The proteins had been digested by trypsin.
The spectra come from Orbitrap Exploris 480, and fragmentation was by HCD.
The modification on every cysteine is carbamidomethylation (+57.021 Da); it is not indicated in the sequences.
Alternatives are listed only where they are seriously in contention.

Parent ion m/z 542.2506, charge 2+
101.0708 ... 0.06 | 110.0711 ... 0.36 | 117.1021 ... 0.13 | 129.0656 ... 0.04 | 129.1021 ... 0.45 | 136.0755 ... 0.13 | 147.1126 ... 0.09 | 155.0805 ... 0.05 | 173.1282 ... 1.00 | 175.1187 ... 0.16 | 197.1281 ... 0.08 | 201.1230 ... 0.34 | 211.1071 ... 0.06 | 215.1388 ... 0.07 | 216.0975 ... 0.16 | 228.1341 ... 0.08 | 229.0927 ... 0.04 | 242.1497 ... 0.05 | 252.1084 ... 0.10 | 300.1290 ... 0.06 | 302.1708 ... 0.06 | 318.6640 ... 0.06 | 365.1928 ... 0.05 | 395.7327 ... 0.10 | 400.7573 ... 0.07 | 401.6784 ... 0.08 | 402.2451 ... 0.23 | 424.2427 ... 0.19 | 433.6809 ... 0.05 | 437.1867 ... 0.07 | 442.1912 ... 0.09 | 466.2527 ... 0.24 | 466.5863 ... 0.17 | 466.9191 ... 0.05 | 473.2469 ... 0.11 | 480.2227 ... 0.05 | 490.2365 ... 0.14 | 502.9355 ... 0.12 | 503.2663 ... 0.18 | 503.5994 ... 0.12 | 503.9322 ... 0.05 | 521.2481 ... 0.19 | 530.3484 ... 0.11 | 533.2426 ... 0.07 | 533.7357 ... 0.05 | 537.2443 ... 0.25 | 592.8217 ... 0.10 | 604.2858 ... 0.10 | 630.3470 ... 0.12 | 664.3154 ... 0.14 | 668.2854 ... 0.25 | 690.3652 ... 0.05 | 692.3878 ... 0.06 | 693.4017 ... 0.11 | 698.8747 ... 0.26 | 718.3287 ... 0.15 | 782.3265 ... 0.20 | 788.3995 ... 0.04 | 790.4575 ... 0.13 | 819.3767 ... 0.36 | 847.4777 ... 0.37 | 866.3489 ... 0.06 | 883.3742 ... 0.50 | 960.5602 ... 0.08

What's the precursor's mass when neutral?
1082.487 Da, which is the difference m/z − 1.00728 multiplied by 2.

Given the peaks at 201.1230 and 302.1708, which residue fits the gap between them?
They sit 101.0478 apart, and that matches threonine (T) (residue mass 101.0477).

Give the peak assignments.
  173.1282 a2
  175.1187 y1
  201.1230 b2
  216.0975 int. GGT
  302.1708 b3
  433.6809 y8-NH3 2+
  442.1912 y8 2+
  473.2469 y5-CH4SO
  480.2227 y4
  533.2426 p-H2O 2+
  533.7357 p-NH3 2+
  537.2443 y5
  604.2858 y6-CH4SO
  668.2854 y6
  718.3287 y7-CH4SO
  782.3265 y7
  819.3767 y8-CH4SO
  866.3489 y8-NH3
  883.3742 y8

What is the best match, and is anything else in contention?
#1 SITNMGGTM[Oxidation]R (fairly confident)
#2 SITNM[Oxidation]GGTMR (doubtful)
Looks chimeric with: VQHNNAIGPYKGGIR (3+, m/z 541.96): b2 228.1341, b3 365.1928, y4 402.2451, b6 664.3154, y6 693.4017, y7 790.4575, y8 847.4777, y9 960.5602